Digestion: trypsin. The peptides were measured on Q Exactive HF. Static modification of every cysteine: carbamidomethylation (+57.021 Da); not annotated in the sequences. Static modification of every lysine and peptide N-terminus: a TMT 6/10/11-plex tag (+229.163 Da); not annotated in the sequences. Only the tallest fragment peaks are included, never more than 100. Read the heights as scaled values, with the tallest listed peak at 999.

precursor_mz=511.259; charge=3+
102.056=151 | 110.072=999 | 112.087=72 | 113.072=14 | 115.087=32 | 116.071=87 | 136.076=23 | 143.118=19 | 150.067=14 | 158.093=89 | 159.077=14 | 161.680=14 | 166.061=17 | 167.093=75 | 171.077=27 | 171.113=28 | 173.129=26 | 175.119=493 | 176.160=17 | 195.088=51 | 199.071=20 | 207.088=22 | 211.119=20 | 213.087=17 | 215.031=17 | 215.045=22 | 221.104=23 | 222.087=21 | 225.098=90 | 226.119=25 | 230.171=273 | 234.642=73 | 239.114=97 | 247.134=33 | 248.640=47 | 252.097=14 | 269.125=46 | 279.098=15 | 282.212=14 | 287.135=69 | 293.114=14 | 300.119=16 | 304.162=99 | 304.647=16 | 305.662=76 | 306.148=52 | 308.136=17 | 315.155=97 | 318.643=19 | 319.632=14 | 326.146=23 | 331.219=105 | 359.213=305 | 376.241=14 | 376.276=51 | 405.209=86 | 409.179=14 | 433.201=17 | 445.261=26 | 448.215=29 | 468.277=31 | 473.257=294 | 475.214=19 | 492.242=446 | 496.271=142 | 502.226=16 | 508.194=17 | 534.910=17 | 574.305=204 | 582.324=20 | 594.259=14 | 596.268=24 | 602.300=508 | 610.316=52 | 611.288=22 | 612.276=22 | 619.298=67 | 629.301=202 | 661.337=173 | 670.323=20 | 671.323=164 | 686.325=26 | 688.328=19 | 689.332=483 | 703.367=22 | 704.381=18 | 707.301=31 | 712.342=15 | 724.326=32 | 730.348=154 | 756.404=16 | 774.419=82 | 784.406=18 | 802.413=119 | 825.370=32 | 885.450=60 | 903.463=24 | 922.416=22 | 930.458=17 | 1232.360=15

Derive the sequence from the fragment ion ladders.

Precursor m/z 511.259 at 3+ works out to 1530.755 Da neutral mass.

y ladder, read from the C-terminal end, beginning with water plus a proton (19.018):
y1 175.119: +156.101 = R
y2 304.162: +129.043 = E
y3 405.209: +101.047 = T
y4 492.242: +87.033 = S
y5 629.301: +137.059 = H
y6 730.348: +101.047 = T
y8 930.458: +200.110 = perhaps L/I + S, or T + V (order unknown)
Delta (MH+ - last y): 601.30 = possibly W + W, after taking off the terminal +229.16

b series, read from the N-terminus, beginning at a proton (1.007):
b1 359.213: +358.206 = E with the terminal +229.16
b2 473.257: +114.044 = N
b3 602.300: +129.043 = E
b4 689.332: +87.032 = S
b5 802.413: +113.081 = L/I
b6 903.463: +101.050 = T

The peptide comes out as ENESLTHSTER, calculated mass 1530.748 Da. The ladders do not distinguish L from I.

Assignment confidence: 99%
Peak labels:
- 175.119: y1
- 304.162: y2
- 405.209: y3
- 492.242: y4
- 629.301: y5
- 315.155: y5++
- 730.348: y6
- 930.458: y8
- 359.213: b1
- 473.257: b2
- 602.300: b3
- 689.332: b4
- 802.413: b5
- 903.463: b6
- 158.093: y1-NH3
- 287.135: y2-NH3
- 475.214: y4-NH3
- 611.288: y5-H2O
- 612.276: y5-NH3
- 306.148: y5-H2O++
- 712.342: y6-H2O
- 671.323: b4-H2O
- 784.406: b5-H2O
- 885.450: b6-H2O
- 670.323: b10-H2O++
- 331.219: a1
- 445.261: a2
- 574.305: a3
- 661.337: a4
- 774.419: a5
- 207.088: int HS-H2O
- 211.119: int TH-CO
- 221.104: int TH-H2O
- 225.098: int HS
- 239.114: int TH
- 308.136: int THS-H2O
- 326.146: int THS
- 102.056: imm(E)
- 110.072: imm(H)
- 112.087: imm(R-NH3)
- 230.171: whole tag